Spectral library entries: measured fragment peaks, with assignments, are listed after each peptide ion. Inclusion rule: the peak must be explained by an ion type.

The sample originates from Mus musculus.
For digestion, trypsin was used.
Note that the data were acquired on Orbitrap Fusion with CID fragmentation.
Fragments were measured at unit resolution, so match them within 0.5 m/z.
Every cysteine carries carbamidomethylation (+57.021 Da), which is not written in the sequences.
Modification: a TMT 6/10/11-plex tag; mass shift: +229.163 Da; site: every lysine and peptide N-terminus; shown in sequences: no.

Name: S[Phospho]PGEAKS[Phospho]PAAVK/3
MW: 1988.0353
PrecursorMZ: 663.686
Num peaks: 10
397.1 38 b1
546.4 22 y3
554.9 24 b6++
589.5 242 b7-H3PO4++
631.1 999 prec-H3PO4+++
680.3 26 b4
714.4 125 y5
715.4 12 y5 13C
748.0 76 y11-H3PO4++
797.0 97 y11++
Confidence: 0.99

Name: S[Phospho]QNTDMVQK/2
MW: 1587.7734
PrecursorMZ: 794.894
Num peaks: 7
427.3 14 b2-H3PO4
504.4 23 y2
734.6 80 y4
745.9 999 prec-H3PO4++
785.9 166 prec-H2O++
855.4 40 b5
1192.7 25 y8
Confidence: 0.95
Other contenders: SQNT[Phospho]DMVQK - 0.05

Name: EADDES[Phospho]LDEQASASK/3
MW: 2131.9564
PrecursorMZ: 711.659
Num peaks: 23
376.3 397 y1
377.3 77 y1 13C
463.3 999 y2
464.4 139 y2 13C
534.3 266 y3
583.8 36 b8-H2O++
603.4 63 y4-H2O
621.3 263 y4
622.4 99 y4 13C
657.4 38 b9++
672.2 86 b10-H3PO4++
673.2 226 y10++
679.5 171 prec-H3PO4+++
756.7 758 b11++
791.4 385 b12-H2O++
800.3 253 b12++
826.9 890 b13-H2O++
836.1 139 b13++
870.5 105 b14-H2O++
879.2 169 b14++ or y14-H2O++
971.4 137 b7-H3PO4
1184.5 43 b8
1185.6 39 b8 13C
Confidence: 0.99